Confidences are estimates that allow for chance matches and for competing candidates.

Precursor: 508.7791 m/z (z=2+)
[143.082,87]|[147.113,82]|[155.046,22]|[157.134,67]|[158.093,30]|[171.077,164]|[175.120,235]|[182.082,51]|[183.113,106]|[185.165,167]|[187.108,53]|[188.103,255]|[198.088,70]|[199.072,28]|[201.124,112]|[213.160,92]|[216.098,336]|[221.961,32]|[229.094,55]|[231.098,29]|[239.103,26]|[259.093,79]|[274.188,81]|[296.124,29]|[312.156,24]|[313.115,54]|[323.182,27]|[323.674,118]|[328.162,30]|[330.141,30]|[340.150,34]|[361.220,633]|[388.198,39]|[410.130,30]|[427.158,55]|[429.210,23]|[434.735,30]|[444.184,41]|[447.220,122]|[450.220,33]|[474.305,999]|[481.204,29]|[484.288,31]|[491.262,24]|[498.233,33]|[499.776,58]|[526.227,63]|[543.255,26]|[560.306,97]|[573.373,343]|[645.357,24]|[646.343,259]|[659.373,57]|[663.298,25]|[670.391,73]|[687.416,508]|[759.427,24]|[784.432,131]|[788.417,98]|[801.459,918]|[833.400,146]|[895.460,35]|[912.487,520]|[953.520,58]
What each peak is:
175.12 → y1
274.19 → y2
361.22 → y3
474.31 → y4
573.37 → y5
687.42 → y6
801.46 → y7
216.10 → b2
330.14 → b3
444.18 → b4
543.26 → b5
158.09 → y1-NH3
670.39 → y6-NH3
784.43 → y7-NH3
198.09 → b2-H2O
199.07 → b2-NH3
313.12 → b3-NH3
427.16 → b4-NH3
526.23 → b5-NH3
188.10 → a2
499.78 → precursor-H2O²⁺
183.11 → int IS-H2O
185.17 → int VI-CO
187.11 → int SV
201.12 → int IS
213.16 → int VI
229.09 → int NN
328.16 → int NNV
429.21 → int TNNV
Candidate sequences:
1. NTNNVISVR	99%
Calculated mass: 1015.5411 Da; Precursor error: +2.5 ppm; Matched intensity: 68%; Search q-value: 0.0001; Precursor neutral mass: 1015.544 Da; Order not fixed by the main ion series: N1-T2

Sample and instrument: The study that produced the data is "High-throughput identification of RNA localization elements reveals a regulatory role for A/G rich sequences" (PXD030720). Sample: Mus musculus. Proteolytic enzyme: trypsin. MS instrument: Q Exactive HF. Where isotope peaks gave a fragment's charge, it was converted to its singly charged m/z.